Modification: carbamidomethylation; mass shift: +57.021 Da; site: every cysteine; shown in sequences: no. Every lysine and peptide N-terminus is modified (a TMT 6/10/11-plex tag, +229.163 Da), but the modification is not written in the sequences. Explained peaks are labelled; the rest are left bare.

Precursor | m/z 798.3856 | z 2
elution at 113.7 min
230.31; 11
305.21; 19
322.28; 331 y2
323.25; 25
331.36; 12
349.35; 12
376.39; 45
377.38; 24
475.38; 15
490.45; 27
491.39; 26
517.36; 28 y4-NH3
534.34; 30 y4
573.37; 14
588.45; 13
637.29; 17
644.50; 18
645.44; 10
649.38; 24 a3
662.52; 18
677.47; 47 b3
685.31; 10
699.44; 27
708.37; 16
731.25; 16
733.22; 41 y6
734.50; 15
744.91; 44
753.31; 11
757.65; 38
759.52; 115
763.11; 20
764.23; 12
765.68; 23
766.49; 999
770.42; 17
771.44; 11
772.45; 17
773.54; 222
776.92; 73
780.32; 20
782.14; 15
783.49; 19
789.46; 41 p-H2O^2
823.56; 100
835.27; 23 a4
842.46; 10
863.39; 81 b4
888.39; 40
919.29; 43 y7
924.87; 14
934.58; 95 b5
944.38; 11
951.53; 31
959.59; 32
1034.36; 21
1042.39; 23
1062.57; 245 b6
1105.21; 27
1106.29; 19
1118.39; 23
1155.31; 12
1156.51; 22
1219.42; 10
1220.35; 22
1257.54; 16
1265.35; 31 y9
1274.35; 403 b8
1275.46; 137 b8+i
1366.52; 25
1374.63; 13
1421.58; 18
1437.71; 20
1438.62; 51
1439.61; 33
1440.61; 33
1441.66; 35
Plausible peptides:
1) TCWWAQPDFR [0.99]
PTMs: only the fixed ones
Calculated monoisotopic mass: 1594.7554 Da
Explained intensity: 37%
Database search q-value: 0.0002
Protein match: Proto-oncogene Wnt-3 (WNT3, P56703)
Protein positions: 219-228
Organism: Homo sapiens
Neutral mass: 1594.757 Da
Residues the ladder does not order: C2-W3, P7-D8, F9-R10

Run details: The biological source of the sample is Homo sapiens. Recorded for this sample: run type: fraction series; material: hiPSC-derived pancreatic endocrine cells and adult pancreatic islets (mixed in TMT pool); extract: basic pH reversed-phase peptide fraction. Cleavage enzyme: trypsin. Mass spectrometer: Orbitrap Fusion. Fragmentation method: CID. Low-resolution MS/MS; allow 0.5 m/z on fragment masses.